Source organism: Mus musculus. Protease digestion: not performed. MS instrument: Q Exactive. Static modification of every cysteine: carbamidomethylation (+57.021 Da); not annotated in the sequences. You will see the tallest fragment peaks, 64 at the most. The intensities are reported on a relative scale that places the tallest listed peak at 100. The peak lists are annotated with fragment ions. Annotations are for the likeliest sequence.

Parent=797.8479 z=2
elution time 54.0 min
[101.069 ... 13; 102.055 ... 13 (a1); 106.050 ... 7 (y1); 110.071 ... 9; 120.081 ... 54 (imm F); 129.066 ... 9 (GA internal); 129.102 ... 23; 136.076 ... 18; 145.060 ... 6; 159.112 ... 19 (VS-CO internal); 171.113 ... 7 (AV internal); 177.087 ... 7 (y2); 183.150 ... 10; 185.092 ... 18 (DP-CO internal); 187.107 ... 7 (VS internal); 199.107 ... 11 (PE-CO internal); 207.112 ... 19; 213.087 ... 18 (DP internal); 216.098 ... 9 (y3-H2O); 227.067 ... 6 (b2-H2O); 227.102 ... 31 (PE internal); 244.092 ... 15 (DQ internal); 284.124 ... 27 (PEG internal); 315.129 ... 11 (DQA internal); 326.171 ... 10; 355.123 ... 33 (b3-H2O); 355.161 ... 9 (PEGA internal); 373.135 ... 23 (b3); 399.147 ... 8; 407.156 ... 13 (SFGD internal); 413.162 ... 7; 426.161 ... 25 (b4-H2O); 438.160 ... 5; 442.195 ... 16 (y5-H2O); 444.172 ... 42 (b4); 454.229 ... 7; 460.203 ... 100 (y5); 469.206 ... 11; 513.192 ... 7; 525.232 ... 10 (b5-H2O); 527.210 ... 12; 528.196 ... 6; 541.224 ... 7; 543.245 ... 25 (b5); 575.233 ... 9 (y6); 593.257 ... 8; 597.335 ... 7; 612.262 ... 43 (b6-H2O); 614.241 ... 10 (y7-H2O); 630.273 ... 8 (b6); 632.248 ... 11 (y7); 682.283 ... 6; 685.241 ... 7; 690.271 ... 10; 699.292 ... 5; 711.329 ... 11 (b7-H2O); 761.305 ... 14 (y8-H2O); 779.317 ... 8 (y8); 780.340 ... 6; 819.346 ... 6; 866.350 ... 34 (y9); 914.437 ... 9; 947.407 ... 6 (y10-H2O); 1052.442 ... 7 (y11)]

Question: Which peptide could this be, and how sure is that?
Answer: EDQAVSVSFGDPEGAS - fairly confident, 85%; or EDQAVSVSFGDPEGSA - doubtful, 15%
The fragments do not clearly separate these candidates.

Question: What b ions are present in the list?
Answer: b3, b4, b5 and b6.

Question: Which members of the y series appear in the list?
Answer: y1, y2, y5, y6, y7, y8, y9 and y11.

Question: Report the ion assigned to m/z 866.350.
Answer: At m/z 866.350 the ion is y9, which denotes the last 9 residues (SFGDPEGAS), charge 1+.